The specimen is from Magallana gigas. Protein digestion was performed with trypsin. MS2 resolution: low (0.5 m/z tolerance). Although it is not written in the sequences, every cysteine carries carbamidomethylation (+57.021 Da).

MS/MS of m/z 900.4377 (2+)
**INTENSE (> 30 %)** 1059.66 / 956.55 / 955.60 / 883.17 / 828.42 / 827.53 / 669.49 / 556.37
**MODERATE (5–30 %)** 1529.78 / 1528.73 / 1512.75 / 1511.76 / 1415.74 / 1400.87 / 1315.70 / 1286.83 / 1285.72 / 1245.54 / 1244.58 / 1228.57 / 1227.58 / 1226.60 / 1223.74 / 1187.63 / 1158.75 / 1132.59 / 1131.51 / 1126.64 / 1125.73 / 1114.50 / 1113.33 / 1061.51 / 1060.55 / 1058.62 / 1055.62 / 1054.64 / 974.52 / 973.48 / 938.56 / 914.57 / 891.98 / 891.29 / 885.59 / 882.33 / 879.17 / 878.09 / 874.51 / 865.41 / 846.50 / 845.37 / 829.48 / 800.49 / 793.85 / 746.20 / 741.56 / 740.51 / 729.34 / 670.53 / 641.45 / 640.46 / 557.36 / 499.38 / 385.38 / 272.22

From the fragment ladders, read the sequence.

For the precursor at m/z 900.4377 in charge state 2+, the neutral mass is 1798.861 Da.

y series, read from the C-terminus, beginning at water plus a proton (19.018):
y2 272.22: +253.20 = possibly P + R
y3 385.38: +113.16 = L/I
y4 499.38: +114.00 = N
y5 556.37: +56.99 = G
y6 669.49: +113.12 = L/I
y7 740.51: +71.02 = A
y8 827.53: +87.02 = S
y9 955.60: +128.07 = K/Q
y10 1054.64: +99.04 = V
y11 1125.73: +71.09 = A
y12 1285.72: +159.99 = C(+57.02)
y13 1400.87: +115.15 = D
y14 1529.78: +128.91 = E
Last y ion to MH+: 270.09 = possibly N + R

The b-ion series, read from the N-terminus, with a start of 1.007 (one proton):
b? 746.20: +745.19 = a gap of unknown composition
b? 845.37: +99.17 = V
b? 973.48: +128.11 = K/Q
b? 1131.51: +158.03 = possibly A + S, or G + T
b? 1244.58: +113.07 = L/I
b? 1415.74: +171.16 = possibly G + N
b? 1528.73: +112.99 = L/I
Delta (MH+ - H2O - last b): 253.13 = possibly P + R

Result: {270.09}EDCAV(K/Q)SALGNL{253.20}, incomplete where a mass is shown. Leu and Ile weigh the same, so both are written L.

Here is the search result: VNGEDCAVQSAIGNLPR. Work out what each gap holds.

270.09 = VNG (calculated 270.133)
253.20 = PR (calculated 253.154)
The whole peptide comes to 1798.863 Da, against 1798.861 measured.

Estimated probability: 0.99
Labelled peaks: y2 = 272.22, y3 = 385.38, y4 = 499.38, y5 = 556.37, y6 = 669.49, y7 = 740.51, y8 = 827.53, y9 = 955.60, y10 = 1054.64, y11 = 1125.73, y12 = 1285.72, y13 = 1400.87, y14 = 1529.78, y15 2+ = 793.85, b7 = 746.20, b8 = 845.37, b9 = 973.48, b11 = 1131.51, b12 = 1244.58, b14 = 1415.74, b15 = 1528.73, y9-NH3 = 938.56, b7-NH3 = 729.34, b11-NH3 = 1114.50, b12-H2O = 1226.60, b12-NH3 = 1227.58, b15-NH3 or y14-H2O = 1511.76, precursor-H2O 2+ = 891.29, y5 isotope = 557.36, y6 isotope = 670.53, y7 isotope = 741.56, y8 isotope = 828.42, b8 isotope = 846.50, y9 isotope = 956.55, b9 isotope = 974.52, y10 isotope = 1055.62, y11 isotope = 1126.64, b11 isotope = 1132.59, b12-NH3 isotope = 1228.57, b12 isotope = 1245.54, y12 isotope = 1286.83